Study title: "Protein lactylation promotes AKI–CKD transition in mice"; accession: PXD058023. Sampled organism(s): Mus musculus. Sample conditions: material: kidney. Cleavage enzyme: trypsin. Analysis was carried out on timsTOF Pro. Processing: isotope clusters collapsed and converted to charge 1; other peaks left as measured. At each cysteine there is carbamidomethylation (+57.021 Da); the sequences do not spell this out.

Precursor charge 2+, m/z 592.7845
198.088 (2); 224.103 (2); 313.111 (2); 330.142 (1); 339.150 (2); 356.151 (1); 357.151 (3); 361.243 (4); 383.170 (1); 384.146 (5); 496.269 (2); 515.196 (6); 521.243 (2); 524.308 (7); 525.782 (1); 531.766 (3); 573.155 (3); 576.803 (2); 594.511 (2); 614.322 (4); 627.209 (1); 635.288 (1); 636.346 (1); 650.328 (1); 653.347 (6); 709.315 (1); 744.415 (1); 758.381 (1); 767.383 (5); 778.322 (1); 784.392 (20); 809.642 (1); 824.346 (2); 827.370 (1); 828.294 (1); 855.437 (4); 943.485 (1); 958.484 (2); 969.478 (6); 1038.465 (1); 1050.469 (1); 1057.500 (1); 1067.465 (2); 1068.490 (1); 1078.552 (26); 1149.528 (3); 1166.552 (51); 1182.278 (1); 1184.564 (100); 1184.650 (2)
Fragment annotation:
m/z 361.243: y2
m/z 524.308: y3
m/z 653.347: y4
m/z 784.392: y5
m/z 855.437: y6
m/z 969.478: y7
m/z 330.142: b3
m/z 1038.465: b8
m/z 198.088: b2-H2O
m/z 313.111: b3-NH3
m/z 383.170: b4-H2O
m/z 384.146: b4-NH3
m/z 515.196: b5-NH3
m/z 1184.564: prec
Suggested sequence: QSNAMEYK[hydroxyisobutyryl]K
Probability: 85%
PTMs: hydroxyisobutyrylation on K8
Elemental formula: C50H81N13O18S
Bonds covered: 7 of 8
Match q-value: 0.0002
Species: Mus musculus
Order taken from the database: Q1-S2